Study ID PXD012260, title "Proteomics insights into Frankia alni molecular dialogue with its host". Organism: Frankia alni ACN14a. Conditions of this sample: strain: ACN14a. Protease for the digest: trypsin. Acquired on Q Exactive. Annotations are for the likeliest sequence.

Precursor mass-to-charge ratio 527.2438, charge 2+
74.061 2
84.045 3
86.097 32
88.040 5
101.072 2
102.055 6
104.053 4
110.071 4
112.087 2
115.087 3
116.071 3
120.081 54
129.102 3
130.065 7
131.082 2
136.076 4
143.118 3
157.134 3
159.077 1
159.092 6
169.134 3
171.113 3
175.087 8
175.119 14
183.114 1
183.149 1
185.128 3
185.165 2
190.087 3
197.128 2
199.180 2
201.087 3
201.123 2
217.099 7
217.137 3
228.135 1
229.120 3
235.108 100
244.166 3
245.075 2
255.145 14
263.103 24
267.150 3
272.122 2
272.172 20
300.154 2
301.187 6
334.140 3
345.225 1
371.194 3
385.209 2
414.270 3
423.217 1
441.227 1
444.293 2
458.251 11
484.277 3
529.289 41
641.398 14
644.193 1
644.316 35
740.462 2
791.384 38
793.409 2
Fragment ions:
  88.040 a1
  112.087 immonium R-NH3
  120.081 immonium F
  159.092 immonium W
  175.119 y1
  235.108 a2
  255.145 y2-NH3
  263.103 b2
  272.172 y2
  334.140 int(FDA)
  441.227 y3-NH3
  458.251 y3
  529.289 y4
  644.316 y5
  791.384 y6
Ranking: {"DFFDAWPR": "confident"}
Elemental formula: C51H64N12O13
Precursor mass error: +1.4 ppm
Explained intensity: 67%
Protein: CHAD domain-containing protein (FRAAL0601, Q0RT28)
Location: 504-511
Measured neutral mass: 1052.473 Da
Residues the ladder does not order: D1-F2